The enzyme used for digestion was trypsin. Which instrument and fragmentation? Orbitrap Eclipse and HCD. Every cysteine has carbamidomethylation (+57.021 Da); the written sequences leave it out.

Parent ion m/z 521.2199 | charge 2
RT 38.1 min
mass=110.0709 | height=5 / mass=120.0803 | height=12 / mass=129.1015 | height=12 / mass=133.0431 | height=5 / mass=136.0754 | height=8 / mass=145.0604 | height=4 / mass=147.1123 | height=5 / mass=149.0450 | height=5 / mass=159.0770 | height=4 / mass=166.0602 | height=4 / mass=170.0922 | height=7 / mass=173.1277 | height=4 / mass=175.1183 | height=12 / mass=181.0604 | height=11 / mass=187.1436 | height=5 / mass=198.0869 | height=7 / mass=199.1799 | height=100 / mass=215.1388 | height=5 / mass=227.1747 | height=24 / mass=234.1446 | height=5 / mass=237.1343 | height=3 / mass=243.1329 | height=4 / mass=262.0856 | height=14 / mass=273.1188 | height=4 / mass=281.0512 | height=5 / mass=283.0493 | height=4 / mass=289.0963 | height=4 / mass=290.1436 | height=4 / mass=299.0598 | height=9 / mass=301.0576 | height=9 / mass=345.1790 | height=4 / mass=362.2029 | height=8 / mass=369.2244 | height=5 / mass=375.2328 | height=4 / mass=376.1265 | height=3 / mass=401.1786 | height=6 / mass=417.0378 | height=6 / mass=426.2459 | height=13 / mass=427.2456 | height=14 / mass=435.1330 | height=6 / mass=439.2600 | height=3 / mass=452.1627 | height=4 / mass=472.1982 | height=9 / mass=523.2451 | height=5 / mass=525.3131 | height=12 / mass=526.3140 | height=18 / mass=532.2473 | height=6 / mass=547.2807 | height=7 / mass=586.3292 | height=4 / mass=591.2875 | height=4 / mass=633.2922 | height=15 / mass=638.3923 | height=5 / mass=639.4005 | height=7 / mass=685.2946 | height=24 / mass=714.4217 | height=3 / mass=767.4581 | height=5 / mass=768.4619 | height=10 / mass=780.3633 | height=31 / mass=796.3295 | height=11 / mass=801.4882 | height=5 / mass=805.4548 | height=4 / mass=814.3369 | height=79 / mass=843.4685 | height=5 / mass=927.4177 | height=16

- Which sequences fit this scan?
  NM(+15.99)FTNQDR - firm

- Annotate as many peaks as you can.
  y1 at 175.1183; y2 at 290.1436; y4 at 532.2473; y5 at 633.2922; y6 at 780.3633; b2 at 262.0856; y2-17 at 273.1188; y3-17 at 401.1786; b2-64 at 198.0869; immonium F at 120.0803
Probable second peptide in the scan: SGQQIVGPPR (2+), giving b2 at 145.0604; y3 at 369.2244; y4 at 426.2459; y5 at 525.3131; y6 at 638.3923